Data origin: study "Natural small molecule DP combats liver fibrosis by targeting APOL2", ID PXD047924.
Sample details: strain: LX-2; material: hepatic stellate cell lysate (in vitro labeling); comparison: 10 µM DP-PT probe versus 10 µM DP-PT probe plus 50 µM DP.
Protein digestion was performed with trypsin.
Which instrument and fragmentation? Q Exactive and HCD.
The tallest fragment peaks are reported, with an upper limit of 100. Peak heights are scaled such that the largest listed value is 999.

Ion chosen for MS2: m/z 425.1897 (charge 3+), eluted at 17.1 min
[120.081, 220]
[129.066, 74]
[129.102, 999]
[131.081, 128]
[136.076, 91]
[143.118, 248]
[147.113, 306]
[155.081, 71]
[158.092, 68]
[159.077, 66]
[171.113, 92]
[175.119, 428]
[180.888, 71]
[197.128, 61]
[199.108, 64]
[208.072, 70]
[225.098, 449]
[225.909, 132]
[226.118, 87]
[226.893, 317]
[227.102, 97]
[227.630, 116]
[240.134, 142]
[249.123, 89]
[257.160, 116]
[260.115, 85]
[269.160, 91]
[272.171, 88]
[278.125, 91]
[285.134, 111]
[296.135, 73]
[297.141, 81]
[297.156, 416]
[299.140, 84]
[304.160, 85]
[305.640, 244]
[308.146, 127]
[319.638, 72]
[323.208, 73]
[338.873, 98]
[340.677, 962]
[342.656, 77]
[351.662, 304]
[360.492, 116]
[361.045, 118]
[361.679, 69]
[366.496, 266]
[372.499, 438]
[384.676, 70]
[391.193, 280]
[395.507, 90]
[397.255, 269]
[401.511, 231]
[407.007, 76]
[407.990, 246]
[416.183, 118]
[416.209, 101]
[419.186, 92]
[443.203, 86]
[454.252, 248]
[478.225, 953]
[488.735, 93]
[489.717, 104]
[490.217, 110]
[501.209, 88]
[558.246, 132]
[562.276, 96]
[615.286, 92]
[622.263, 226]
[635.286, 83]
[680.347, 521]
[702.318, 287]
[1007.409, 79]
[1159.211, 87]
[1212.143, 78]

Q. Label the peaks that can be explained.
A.
m/z 175.119: y1
m/z 304.160: y2
m/z 391.193: y3
m/z 478.225: y4
m/z 615.286: y5
m/z 308.146: y5++
m/z 702.318: y6
m/z 351.662: y6++
m/z 416.183: y7++
m/z 489.717: y8++
m/z 558.246: y9++
m/z 372.499: y9+++
m/z 401.511: y10+++
m/z 159.077: b2
m/z 296.135: b3
m/z 443.203: b4
m/z 158.092: y1-NH3
m/z 299.140: y5-H2O++
m/z 342.656: y6-H2O++
m/z 278.125: b3-H2O
m/z 131.081: a2
m/z 419.186: p-H2O+++
m/z 501.209: int(SHFQ[Deamidated])
m/z 120.081: F immonium
m/z 490.217: y8++ 13C

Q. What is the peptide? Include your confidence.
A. ASHFQ[Deamidated]SHSSER, 99%